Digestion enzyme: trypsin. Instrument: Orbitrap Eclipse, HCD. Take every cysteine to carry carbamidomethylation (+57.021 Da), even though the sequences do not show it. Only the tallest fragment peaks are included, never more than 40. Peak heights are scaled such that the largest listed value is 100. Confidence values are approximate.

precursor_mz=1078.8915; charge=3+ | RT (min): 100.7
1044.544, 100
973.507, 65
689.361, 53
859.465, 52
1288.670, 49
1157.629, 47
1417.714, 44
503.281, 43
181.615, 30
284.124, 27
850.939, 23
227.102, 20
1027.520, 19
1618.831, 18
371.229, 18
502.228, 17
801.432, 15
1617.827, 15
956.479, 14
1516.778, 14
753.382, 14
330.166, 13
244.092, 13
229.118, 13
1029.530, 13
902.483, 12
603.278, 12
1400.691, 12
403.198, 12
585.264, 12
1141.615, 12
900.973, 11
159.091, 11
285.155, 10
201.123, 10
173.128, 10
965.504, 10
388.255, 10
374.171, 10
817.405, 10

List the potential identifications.
GPEFATTLTKLETDLTVEMLANGLWDQLK
Match probability: 99%

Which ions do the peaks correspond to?
159.09 = imm W, 173.13 = int(TV-CO), 201.12 = int(TV), 227.10 = int(PE), 229.12 = int(DL), 244.09 = int(DQ), 284.12 = b3, 285.16 = int(NGL), 330.17 = int(TDL), 371.23 = y3-NH3, 374.17 = int(PEF), 388.26 = y3, 502.23 = b5, 503.28 = y4, 585.26 = b6-H2O, 603.28 = b6, 689.36 = y5, 817.41 = b8, 850.94 = b16-H2O(2+), 859.47 = y7, 900.97 = b17-NH3(2+), 956.48 = y8-NH3, 973.51 = y8, 1027.52 = y9-NH3, 1029.53 = b10-NH3, 1044.54 = y9, 1141.62 = b11-H2O, 1157.63 = y10, 1288.67 = b12, 1400.69 = y12-NH3, 1417.71 = y12, 1516.78 = y13, 1617.83 = b15, 1618.83 = b15+i